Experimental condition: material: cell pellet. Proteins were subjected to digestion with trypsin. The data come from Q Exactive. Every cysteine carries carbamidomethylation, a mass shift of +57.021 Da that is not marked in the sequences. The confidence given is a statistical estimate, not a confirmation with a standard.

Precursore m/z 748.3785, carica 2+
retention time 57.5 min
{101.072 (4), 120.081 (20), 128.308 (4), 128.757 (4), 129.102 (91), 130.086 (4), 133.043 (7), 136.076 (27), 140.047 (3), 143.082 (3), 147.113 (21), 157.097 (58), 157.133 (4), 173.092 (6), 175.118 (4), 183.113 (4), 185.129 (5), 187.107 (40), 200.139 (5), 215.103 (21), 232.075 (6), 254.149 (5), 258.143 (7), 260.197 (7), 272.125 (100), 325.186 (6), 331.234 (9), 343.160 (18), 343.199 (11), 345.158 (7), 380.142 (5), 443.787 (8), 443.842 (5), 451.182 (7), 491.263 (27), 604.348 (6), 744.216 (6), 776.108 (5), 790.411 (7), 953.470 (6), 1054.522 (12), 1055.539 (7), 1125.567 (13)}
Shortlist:
- GVDVATYN(+0.98)ALCAIK, 95%
Mods: deamidation on N8 | Mass error: +2.4 ppm | Matched intensity: 79% | Bond coverage: 11 of 13 | Order taken from the database: G1-V2, N8-A9
Fragment matches:
  129.102 a2
  130.086 y1-NH3
  133.043 immonium C(cam)
  136.076 immonium Y
  147.113 y1
  157.097 b2
  157.133 int AL-CO
  173.092 int AT
  185.129 int AL
  187.107 int VD-CO
  215.103 int VD
  232.075 int CA
  260.197 y2
  272.125 b3
  331.234 y3
  345.158 int ALC
  380.142 int TYN(+0.98)
  451.182 int ATYN(+0.98)
  491.263 y4
  604.348 y5
  790.411 y7
  953.470 y8
  1054.522 y9
  1125.567 y10